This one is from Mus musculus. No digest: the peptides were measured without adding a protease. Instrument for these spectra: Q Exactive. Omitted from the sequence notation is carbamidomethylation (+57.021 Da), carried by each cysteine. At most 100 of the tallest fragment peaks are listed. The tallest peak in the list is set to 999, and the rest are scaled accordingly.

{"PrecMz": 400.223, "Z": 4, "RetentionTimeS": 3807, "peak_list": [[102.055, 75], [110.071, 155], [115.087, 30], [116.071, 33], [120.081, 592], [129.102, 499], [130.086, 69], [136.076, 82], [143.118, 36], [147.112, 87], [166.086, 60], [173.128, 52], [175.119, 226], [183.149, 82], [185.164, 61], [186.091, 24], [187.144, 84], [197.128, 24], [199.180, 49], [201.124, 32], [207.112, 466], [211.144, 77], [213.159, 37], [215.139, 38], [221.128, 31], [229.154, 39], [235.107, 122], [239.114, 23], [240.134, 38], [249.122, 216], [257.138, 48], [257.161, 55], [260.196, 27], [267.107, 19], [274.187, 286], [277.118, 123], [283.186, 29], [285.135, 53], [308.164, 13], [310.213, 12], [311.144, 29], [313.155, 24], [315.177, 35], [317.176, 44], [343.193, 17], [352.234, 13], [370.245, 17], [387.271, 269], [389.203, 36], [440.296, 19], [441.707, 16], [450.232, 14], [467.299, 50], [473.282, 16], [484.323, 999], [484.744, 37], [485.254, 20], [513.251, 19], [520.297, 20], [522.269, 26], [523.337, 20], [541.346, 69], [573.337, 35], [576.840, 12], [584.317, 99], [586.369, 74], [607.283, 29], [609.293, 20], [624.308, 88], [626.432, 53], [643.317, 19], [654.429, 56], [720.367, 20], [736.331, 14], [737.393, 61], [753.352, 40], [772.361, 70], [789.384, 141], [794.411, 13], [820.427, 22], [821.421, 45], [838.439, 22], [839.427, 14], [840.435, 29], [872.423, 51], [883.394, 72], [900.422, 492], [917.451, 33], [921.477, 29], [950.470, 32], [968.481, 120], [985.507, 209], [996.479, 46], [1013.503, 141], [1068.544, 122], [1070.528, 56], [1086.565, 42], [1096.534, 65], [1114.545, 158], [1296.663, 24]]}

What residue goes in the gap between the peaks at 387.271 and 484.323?
gap=97.052; residue=proline (P); residue mass=97.053

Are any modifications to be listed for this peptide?
No, none.

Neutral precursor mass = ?
1596.863 Da. Working: subtract the proton mass 1.00728 from the m/z, then multiply by 4.

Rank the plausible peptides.
FEKTHEQLTPLVR
Conf.: 99%

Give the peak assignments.
y1 175.119
y2 274.187
y3 387.271
y4 484.323
b2 277.118
b5 643.317
b6 772.361
b7 900.422
b8 1013.503
b9 1114.545
y2-17 257.161
y3-17 370.245
y4-17 467.299
b5-18^2 313.155
b7-17 883.394
b7-18^2 441.707
b8-17 996.479
b9-18 1096.534
a2 249.122
a7 872.423
a8 985.507
int(PL-28) 183.149
int(LV-28) 185.164
int(LT-28) 187.144
int(LT-18) 197.128
int(PL) 211.144
int(LV) 213.159
int(LT) 215.139
int(TH) 239.114
int(HE) 267.107
int(PLV) 310.213
E immonium 102.055
H immonium 110.071
F immonium 120.081

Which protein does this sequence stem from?
Apolipoprotein A-II (Apoa2, P09813), residues 65 to 77.

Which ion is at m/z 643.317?
That's b5 at m/z 643.317, in other words the first 5 residues (FEKTH), charge 1+.

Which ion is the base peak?
At m/z 484.323: y4, corresponding to the last 4 residues (PLVR), charge 1+.